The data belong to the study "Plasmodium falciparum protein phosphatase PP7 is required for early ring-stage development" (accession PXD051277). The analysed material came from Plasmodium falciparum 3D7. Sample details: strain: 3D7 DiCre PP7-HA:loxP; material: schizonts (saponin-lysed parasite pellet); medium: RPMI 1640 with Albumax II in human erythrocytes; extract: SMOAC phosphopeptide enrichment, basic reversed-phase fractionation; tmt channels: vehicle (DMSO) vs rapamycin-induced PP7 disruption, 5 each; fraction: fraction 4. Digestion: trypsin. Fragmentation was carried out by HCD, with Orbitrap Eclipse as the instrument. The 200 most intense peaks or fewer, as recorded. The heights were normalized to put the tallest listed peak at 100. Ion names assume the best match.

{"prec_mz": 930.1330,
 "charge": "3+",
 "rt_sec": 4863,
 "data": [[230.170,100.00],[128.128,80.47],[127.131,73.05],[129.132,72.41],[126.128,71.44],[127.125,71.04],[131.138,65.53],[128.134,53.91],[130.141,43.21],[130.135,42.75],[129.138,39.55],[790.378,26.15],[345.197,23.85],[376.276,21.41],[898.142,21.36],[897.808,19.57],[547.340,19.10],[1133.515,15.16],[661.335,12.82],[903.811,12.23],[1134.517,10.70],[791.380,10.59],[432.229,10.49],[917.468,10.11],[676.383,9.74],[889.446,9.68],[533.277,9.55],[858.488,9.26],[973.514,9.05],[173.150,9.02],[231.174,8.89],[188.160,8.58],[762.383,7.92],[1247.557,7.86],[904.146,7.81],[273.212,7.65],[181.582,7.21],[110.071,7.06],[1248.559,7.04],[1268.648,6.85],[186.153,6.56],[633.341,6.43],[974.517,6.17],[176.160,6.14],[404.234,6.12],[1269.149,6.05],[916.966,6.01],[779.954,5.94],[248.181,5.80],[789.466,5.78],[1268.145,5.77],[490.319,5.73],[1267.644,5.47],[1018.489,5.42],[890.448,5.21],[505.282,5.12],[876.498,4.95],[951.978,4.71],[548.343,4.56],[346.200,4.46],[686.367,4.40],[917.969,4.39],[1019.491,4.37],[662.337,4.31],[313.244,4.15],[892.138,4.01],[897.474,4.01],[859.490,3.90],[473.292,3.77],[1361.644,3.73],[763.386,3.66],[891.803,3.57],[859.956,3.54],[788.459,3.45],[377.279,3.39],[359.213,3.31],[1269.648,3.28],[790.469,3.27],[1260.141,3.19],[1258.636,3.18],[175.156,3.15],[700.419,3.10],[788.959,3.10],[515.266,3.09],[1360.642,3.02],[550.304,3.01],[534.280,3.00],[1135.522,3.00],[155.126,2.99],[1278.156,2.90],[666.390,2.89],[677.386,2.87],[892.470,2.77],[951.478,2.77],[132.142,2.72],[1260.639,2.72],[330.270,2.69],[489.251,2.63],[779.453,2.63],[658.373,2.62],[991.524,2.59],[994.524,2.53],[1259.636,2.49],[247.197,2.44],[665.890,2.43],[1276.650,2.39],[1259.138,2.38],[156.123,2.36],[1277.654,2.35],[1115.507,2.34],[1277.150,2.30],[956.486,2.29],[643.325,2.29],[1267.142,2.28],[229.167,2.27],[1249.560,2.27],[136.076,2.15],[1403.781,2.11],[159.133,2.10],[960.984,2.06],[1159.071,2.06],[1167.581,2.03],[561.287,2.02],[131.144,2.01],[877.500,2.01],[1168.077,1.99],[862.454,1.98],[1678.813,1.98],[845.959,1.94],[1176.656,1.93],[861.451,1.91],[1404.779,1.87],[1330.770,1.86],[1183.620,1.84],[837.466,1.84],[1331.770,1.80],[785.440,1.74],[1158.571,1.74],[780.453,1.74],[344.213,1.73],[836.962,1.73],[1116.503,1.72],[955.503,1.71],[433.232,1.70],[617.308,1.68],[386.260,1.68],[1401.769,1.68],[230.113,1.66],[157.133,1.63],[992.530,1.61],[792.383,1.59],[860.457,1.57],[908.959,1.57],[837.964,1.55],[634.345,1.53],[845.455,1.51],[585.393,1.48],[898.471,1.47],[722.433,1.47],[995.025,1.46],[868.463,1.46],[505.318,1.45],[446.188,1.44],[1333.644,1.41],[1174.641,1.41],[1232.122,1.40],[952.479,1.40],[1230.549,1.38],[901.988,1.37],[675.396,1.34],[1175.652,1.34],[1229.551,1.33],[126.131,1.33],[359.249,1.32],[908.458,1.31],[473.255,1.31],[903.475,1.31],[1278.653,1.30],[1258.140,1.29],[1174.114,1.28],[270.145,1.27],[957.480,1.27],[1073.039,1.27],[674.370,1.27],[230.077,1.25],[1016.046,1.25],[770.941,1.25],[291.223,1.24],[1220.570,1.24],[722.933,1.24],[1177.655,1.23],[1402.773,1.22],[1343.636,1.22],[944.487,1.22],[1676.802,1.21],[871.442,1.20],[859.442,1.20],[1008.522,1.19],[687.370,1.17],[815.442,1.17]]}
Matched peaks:
ion	m/z
y(1) +K(+229.16)	376.276
y(2) +N	490.319
y(3) +G	547.340
y(4) +E	676.383
y(5) +I	789.466
b(1) +(+229.16)-D	345.197
b(2) +S	432.229
b(3) +T	533.277
b(4) +Q	661.335
b(5) +E	790.378
b(6) +V	889.446
b(7) +E	1018.489
b(8) +D	1133.515
b(9) +N	1247.557
b(10) +I	1360.642
b(12)++ +K(+229.16)D	916.966
y(1)-NH3	359.249
y(2)-NH3	473.292
y(4)-H2O	658.373
y(6)-H3PO4	858.488
y(7)-H3PO4	973.514
y(8)-H3PO4	1330.770
y(8)-H3PO4++	665.890
y(9)-H3PO4++	722.433
y(10)-H3PO4++	779.453
y(11)-H3PO4++	836.962
b(3)-H2O	515.266
b(4)-H2O	643.325
b(6)-H2O	871.442
b(8)-H2O	1115.507
b(9)-H2O	1229.551
b(12)-NH3++	908.458
b(13)-H3PO4++	951.478
a(2)	404.234
a(3)	505.282
a(4)	633.341
a(5)	762.383
a(6)	861.451
parent-H3PO4+++	897.474
int DN	230.077
int TQ	230.113
int STQE	446.188
int NIK(+229.16)	585.393
int DNIK(+229.16)	700.419
intact tag	230.170
tag reporter	126.128
tag reporter	126.131
tag reporter	127.125
tag reporter	127.131
tag reporter	128.128
tag reporter	128.134
tag reporter	129.132
tag reporter	129.138
tag reporter	130.135
tag reporter	130.141
tag reporter	131.138
tag reporter	131.144
tag reporter isotope	132.142
intact tag isotope	231.174
b(1) isotope	346.200
y(1) isotope	377.279
b(2) isotope	433.232
b(3) isotope	534.280
y(3) isotope	548.343
a(4) isotope	634.345
b(4) isotope	662.337
y(8)-H3PO4++ isotope	666.390
y(4) isotope	677.386
y(9)-H3PO4++ isotope	722.933
a(5) isotope	763.386
y(5) isotope	790.469
b(5) isotope	791.380
b(5) 2nd isotope	792.383
y(11)-H3PO4++ isotope	837.466
y(11)-H3PO4++ 2nd isotope	837.964
y(6)-H3PO4 isotope	859.490
a(6) isotope	862.454
b(6) isotope	890.448
b(12)-NH3++ isotope	908.959
b(12)++ isotope	917.468
b(12)++ 2nd isotope	917.969
b(13)-H3PO4++ isotope	951.978
b(13)-H3PO4++ 2nd isotope	952.479
y(7)-H3PO4 isotope	974.517
b(7) isotope	1019.491
b(8)-H2O isotope	1116.503
b(8) isotope	1134.517
b(8) 2nd isotope	1135.522
b(9)-H2O isotope	1230.549
b(9) isotope	1248.559
b(9) 2nd isotope	1249.560
y(8)-H3PO4 isotope	1331.770
b(10) isotope	1361.644
Suggested sequence: (+229.16)-DSTQEVEDNIK(+229.16)DS(+79.97)IEGNK(+229.16) (prob. 0.99)
Mods: a TMT 6/10/11-plex tag on the N-terminus, a TMT 6/10/11-plex tag on K11, phosphorylation on S13 and a TMT 6/10/11-plex tag on K18 | Calculated monoisotopic mass: 2787.3784 Da | Error: -0.4 ppm | Bonds covered: 16 of 17 | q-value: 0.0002 | Source protein: Protein transport protein SEC7, putative (PF3D7_1442900, Q8IL42) | Residues: 3328-3345 | Measured neutral mass: 2787.377 Da | Order taken from the database: K11-D12